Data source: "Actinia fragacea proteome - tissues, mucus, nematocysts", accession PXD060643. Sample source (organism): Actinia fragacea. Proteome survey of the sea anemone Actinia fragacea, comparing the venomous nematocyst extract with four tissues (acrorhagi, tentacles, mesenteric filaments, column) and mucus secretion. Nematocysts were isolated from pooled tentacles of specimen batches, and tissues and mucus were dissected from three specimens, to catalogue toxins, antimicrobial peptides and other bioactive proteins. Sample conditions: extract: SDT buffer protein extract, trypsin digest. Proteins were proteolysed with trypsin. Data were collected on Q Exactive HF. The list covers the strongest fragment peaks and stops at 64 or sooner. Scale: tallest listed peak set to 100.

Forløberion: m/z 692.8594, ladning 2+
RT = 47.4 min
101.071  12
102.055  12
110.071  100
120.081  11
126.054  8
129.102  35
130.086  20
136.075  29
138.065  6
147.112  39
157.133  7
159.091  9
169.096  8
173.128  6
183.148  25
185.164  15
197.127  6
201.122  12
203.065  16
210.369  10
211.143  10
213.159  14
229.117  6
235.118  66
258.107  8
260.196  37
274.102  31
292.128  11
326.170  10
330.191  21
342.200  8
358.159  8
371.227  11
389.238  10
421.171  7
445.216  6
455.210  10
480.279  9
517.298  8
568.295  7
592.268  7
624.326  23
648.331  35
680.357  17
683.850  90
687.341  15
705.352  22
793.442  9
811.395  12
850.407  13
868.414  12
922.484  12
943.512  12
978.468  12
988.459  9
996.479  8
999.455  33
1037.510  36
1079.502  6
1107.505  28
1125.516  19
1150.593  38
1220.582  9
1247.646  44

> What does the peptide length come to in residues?
The peptide is 11 residues long.

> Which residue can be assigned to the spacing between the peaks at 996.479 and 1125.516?
It works out to 129.037, which fits glutamate (E) (residue mass 129.043).

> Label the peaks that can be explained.
101.071: imm Q
102.055: imm E
110.071: imm H
129.102: y1-18
130.086: y1-17
136.075: imm Y
147.112: y1
183.148: int. PL-28
201.122: int. LD-28
211.143: int. PL
229.117: int. LD
235.118: b2
258.107: int. QE
260.196: y2
292.128: int. YQ
326.170: int. PLD
330.191: b3-18
358.159: int. LDE
371.227: y3-18
389.238: y3
421.171: int. YQE
445.216: b4-18
455.210: int. PLDE
517.298: y4
568.295: int. PLDEI
592.268: b5
624.326: y10(2+)
680.357: y5
683.850: precursor-18(2+)
687.341: b6-18
705.352: b6
793.442: y6
850.407: b7-18
868.414: b7
922.484: y7
978.468: b8-18
996.479: b8
1037.510: y8
1107.505: b9-18
1125.516: b9
1150.593: y9
1220.582: b10-18
1247.646: y10

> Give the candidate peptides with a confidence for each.
HPLDEIYQELK
Reliability: 99%

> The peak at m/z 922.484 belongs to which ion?
Ion y7 is the peak at m/z 922.484: the last 7 residues (EIYQELK), charge 1+.

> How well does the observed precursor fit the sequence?
Theoretical m/z = 692.8590, thus error = +0.6 ppm.

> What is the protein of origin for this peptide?
Carboxypeptidase B-like (LOC116293345, A0A6P8HJR5, Actinia tenebrosa), residues 115 to 125.